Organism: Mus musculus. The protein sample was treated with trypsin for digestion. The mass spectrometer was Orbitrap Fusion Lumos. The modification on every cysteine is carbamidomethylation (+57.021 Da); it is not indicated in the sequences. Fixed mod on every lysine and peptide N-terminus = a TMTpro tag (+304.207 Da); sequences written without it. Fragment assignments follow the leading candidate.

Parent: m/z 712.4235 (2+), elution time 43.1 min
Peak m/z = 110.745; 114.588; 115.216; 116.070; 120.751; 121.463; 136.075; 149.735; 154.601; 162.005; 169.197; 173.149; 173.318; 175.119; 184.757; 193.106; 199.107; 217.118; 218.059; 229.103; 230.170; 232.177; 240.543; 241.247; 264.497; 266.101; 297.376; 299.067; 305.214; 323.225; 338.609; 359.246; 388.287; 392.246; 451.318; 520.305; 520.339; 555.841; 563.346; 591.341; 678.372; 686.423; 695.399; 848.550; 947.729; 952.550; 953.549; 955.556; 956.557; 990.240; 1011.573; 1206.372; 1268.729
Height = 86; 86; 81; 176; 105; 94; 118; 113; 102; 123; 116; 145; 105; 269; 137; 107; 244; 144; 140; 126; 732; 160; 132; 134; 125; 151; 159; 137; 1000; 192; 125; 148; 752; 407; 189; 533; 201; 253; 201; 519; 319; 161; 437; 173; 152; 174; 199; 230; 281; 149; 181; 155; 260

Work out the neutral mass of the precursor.
Applying (m/z − 1.00728) × 2 yields 1422.832 Da.

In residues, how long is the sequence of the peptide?
8 residues long.

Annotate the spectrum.
116.070 y1; 217.118 y2; 392.246 b1; 520.305 b2; 591.341 b3; 678.372 b4; 555.841 b5^2; 199.107 y2-H2O; 563.346 a3; 305.214 cleaved tag

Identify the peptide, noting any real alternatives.
SQASKPTP
Confidence: 0.98
Other contenders: none

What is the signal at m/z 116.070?
That's y1 at m/z 116.070, in other words the last residue (P), charge 1+.

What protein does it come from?
Transport and Golgi organization protein 1 homolog (Mia3, Q8BI84), residues 1923 to 1930.

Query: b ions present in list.
b1, b2, b3, b4 and b5.

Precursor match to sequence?
That is an error of -0.2 ppm, since the calculated m/z is 712.4237.